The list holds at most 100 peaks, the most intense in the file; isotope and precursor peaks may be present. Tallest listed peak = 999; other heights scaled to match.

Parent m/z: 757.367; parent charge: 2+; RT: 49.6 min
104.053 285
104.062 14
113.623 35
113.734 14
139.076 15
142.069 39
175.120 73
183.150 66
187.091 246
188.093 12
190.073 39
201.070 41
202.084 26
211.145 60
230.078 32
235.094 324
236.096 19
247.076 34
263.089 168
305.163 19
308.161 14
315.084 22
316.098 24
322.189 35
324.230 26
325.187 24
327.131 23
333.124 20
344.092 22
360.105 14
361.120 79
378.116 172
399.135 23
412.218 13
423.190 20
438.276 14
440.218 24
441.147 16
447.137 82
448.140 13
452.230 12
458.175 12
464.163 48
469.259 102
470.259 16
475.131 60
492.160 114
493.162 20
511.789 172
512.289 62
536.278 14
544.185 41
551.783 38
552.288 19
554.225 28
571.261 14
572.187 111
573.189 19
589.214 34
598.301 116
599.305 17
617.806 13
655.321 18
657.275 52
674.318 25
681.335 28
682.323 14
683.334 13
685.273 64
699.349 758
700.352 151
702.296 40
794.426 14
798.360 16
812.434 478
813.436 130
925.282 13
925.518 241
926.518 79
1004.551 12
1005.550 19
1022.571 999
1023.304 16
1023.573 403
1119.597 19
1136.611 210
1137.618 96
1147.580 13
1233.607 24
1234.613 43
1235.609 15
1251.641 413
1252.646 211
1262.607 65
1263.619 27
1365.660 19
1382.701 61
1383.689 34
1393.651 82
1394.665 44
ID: MMDNPLITEFFR
Certainty: 99%
Modifications: none
Formula: C68H104N16O19S2
Fragment ions:
| m/z | ion |
|---|---|
| 175.12 | y1 |
| 322.19 | y2 |
| 469.26 | y3 |
| 598.30 | y4 |
| 699.35 | y5 |
| 812.43 | y6 |
| 925.52 | y7 |
| 1022.57 | y8 |
| 511.79 | y8(2+) |
| 1136.61 | y9 |
| 1251.64 | y10 |
| 263.09 | b2 |
| 378.12 | b3 |
| 492.16 | b4 |
| 589.21 | b5 |
| 702.30 | b6 |
| 305.16 | y2-17 |
| 452.23 | y3-17 |
| 681.34 | y5-18 |
| 682.32 | y5-17 |
| 794.43 | y6-18 |
| 1004.55 | y8-18 |
| 1005.55 | y8-17 |
| 1119.60 | y9-17 |
| 1234.61 | y10-17 |
| 617.81 | y10-17(2+) |
| 1365.66 | y11-17 |
| 360.11 | b3-18 |
| 475.13 | b4-17 |
| 572.19 | b5-17 |
| 685.27 | b6-17 |
| 798.36 | b7-17 |
| 235.09 | a2 |
| 464.16 | a4 |
| 183.15 | int(PL-28) |
| 202.08 | int(DN-28) |
| 211.15 | int(PL) |
| 230.08 | int(DN) |
| 247.08 | int(MD) |
| 324.23 | int(PLI) |
| 325.19 | int(NPL) |
| 327.13 | int(DNP) |
| 361.12 | int(MDN) |
| 438.28 | int(NPLI) |
| 440.22 | int(DNPL) |
| 458.18 | int(MDNP) |
| 104.05 | immonium M |
| 236.10 | a2 13C |
| 470.26 | y3 13C |
| 493.16 | b4 13C |
| 512.29 | y8(2+) 13C |
| 573.19 | b5-17 13C |
| 599.31 | y4 13C |
| 700.35 | y5 13C |
| 813.44 | y6 13C |
| 926.52 | y7 13C |
| 1023.57 | y8 13C |
| 1137.62 | y9 13C |
| 1235.61 | y10-17 13C |
| 1252.65 | y10 13C |

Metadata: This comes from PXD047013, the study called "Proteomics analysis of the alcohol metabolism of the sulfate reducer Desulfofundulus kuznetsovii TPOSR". Organism of origin: Desulfofundulus sp. TPOSR. Enzyme: trypsin. Instrument: Orbitrap Exploris 480 (fragmentation by HCD).